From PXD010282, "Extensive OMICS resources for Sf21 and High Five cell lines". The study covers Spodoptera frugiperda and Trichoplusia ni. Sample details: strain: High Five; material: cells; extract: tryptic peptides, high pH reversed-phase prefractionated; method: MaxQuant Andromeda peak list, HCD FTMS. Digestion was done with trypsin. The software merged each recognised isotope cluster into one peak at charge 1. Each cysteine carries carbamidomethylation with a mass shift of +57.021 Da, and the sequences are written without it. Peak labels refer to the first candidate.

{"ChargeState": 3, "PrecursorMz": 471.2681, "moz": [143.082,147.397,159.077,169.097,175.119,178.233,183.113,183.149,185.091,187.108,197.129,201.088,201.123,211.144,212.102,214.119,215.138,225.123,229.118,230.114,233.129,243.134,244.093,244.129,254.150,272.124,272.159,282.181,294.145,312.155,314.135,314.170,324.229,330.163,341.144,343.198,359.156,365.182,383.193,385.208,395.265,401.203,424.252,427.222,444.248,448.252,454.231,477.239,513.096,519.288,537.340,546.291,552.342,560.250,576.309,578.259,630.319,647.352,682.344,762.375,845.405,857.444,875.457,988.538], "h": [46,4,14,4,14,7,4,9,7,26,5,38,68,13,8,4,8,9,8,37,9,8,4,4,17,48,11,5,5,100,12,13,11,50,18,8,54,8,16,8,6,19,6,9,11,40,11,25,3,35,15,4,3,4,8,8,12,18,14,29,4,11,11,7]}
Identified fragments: 143.082 b2, 175.119 y1, 214.119 b3, 282.181 APL internal, 324.229 PLL internal, 395.265 APLL internal, 424.252 b5, 448.252 y4, 519.288 y5, 537.340 b6, 552.342 PLLLD internal, 630.319 y6-NH3, 647.352 y6, 762.375 y7, 857.444 y8-H2O, 875.457 y8, 988.538 y9
Interpretation: AAAPLLLDQASSVR [99%]
PTMs: none
Formula: C61H106N18O20
Share of listed intensity explained: 26%
Bonds covered: 9 of 13
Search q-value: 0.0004
Protein's organism: Trichoplusia ni
Neutral mass: 1410.782 Da